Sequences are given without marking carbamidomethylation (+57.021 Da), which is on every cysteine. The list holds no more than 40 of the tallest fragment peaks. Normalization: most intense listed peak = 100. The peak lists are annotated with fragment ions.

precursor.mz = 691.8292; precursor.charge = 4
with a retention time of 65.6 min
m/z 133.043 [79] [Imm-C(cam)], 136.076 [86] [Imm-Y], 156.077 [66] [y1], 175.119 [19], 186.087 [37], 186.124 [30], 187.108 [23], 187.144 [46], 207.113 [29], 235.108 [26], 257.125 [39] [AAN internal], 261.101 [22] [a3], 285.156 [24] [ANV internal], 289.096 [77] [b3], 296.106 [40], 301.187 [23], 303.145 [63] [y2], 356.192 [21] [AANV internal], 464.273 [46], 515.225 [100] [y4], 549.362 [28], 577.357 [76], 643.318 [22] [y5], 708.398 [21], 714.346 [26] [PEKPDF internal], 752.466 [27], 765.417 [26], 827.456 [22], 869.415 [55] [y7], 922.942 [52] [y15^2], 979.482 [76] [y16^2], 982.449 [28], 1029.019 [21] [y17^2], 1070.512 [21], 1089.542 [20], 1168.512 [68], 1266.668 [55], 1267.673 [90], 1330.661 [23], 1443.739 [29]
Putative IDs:
#1 AGCYAANVIIQRPGCTYPEKPDFH - 90%
Mods: only the fixed ones | Chemical formula: C122H182N34O36S2 | Intensity explained: 49% | Backbone bonds with an ion: 9 of 23 | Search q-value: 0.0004 | Stretches of unproven order: A1-C3, Y4-N7, I10-Y17, P18-E19, P21-D22

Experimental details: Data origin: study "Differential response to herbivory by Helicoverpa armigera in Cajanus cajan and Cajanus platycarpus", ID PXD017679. The material is from Cajanus cajan. Sample conditions: material: leaf. Digestion of the proteins employed trypsin. Acquisition was done on Q Exactive HF.